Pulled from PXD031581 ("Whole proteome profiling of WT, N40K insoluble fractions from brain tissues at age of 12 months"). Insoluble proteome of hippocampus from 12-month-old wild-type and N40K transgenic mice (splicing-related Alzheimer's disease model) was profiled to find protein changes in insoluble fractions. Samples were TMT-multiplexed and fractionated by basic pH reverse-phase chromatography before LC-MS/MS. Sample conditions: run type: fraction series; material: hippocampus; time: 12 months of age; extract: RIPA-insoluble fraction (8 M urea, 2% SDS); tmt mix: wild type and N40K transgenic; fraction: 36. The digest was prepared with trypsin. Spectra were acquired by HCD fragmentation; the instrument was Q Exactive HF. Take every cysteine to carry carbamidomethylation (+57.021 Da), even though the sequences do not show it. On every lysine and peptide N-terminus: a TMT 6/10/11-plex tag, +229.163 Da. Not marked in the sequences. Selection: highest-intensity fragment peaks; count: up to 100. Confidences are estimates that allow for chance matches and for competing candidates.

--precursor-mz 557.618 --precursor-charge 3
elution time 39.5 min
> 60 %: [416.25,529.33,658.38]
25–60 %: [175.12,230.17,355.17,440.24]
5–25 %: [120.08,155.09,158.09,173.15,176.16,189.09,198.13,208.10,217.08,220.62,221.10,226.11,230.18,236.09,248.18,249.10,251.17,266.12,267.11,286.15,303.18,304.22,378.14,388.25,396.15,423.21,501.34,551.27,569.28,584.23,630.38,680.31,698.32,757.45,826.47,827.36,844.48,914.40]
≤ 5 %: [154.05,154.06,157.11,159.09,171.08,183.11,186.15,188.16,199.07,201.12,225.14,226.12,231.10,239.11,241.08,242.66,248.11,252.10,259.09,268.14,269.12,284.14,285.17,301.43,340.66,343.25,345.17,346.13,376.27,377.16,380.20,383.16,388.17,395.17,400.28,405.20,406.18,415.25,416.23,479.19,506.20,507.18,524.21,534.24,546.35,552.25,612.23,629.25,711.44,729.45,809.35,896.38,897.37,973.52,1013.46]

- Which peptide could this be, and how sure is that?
  1. WLEVSEEEHQR (prob. 99%)

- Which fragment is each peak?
  157.11: y1-H2O+
158.09: y1-NH3+
159.09: immonium W
175.12: y1+
189.09: internal SE-CO
199.07: internal SE-H2O
217.08: internal SE
220.62: y3++
230.17: whole tag
231.10: internal EE-CO
239.11: internal EH-CO
241.08: internal EE-H2O
249.10: internal EH-H2O
259.09: internal EE
266.12: internal HQ
267.11: internal EH
285.17: y2-H2O+
286.15: y2-NH3+
303.18: y2+
340.66: y5-H2O++
346.13: internal SEE
377.16: internal EHQ-H2O
378.14: internal EEH-H2O
388.25: a1+
395.17: internal EHQ
396.15: internal EEH
416.25: b1+
423.21: y3-NH3+
440.24: y3+
501.34: a2+
524.21: internal EEHQ
529.33: b2+
551.27: y4-H2O+
552.25: y4-NH3+
569.28: y4+
630.38: a3+
658.38: b3+
680.31: y5-H2O+
698.32: y5+
729.45: a4+
757.45: b4+
809.35: y6-H2O+
826.47: b5-H2O+
827.36: y6+
844.48: b5+
896.38: y7-H2O+
897.37: y7-NH3+
914.40: y7+
973.52: b6+
1013.46: y8+

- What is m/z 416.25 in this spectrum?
  The peak at m/z 416.25 is the ion b1+, which here means the first residue (W), charge 1+.

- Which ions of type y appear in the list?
  y1, y2, y3, y4, y5, y6, y7 and y8.

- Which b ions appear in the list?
  b1, b2, b3, b4, b5 and b6.

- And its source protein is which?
  Ribosome biogenesis protein BOP1 (Bop1, P97452), residues 501 to 511.